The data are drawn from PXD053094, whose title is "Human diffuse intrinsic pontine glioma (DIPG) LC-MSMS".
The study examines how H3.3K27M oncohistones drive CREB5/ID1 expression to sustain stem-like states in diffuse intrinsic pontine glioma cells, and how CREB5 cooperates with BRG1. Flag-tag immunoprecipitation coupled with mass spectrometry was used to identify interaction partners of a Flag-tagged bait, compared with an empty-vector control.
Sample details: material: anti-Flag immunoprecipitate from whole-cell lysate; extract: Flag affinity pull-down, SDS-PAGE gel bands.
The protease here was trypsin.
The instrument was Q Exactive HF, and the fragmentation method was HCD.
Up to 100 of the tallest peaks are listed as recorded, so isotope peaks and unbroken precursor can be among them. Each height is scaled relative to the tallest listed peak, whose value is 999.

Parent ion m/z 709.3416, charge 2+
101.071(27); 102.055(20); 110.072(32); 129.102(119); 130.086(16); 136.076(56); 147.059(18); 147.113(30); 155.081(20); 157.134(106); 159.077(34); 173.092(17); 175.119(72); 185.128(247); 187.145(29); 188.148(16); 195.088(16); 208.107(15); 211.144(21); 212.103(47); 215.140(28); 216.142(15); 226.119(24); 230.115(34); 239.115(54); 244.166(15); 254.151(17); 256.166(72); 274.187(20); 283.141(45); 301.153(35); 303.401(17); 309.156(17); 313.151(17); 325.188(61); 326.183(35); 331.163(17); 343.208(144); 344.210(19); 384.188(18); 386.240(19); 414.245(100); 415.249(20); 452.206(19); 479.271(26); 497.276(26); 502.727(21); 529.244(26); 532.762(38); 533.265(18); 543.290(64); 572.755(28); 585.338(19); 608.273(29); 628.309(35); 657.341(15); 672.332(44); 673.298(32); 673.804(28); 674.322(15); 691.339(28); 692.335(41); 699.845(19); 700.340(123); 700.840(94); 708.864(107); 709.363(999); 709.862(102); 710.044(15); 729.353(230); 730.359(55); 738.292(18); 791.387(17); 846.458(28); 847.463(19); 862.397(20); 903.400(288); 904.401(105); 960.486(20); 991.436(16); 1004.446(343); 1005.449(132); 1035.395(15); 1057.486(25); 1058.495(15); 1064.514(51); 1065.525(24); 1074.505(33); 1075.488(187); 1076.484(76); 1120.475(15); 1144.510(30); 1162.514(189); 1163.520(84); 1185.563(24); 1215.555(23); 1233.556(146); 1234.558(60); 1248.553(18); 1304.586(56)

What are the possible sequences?
IAASATC(+71.04)GEEAPAR (0.90)

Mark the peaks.
903.400: y8 | 185.128: b2 | 729.353: y7 | 1162.514: y11 | 1233.556: y12 | 343.208: y3 | 700.340: parent-H2O^2 | 157.134: a2 | 904.401: y8 isotope | 414.245: y4 | 700.840: parent-H2O^2 isotope | 1163.520: y11 isotope | 256.166: b3 | 175.119: y1 | 543.290: y5 | 325.188: b4-H2O | 1234.558: y12 isotope | 1304.586: y13 | 730.359: y7 isotope | 212.103: int. AAS-H2O | 672.332: y6 | 326.183: y3-NH3 | 301.153: int. AASA | 159.077: int. AS | 230.115: int. AAS | 1144.510: y11-H2O | 608.273: y12-H2O^2 | 572.755: y11-H2O^2 | 529.244: y10-H2O^2 | 497.276: b6-H2O | 502.727: y9^2 | 102.055: immonium E | 415.249: y4 isotope | 155.081: int. AT-H2O | 452.206: y8^2 | 344.210: y3 isotope | 331.163: int. ASAT | 173.092: int. AT

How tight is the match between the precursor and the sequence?
We calculate m/z 709.3406, so the error is +1.4 ppm.

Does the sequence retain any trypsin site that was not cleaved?
No missed cleavages.

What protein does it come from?
Laminin subunit alpha-5 (LAMA5, O15230), residues 58 to 71.

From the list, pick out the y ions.
y1, y3, y4, y5, y6, y7, y8, y9, y11, y12 and y13.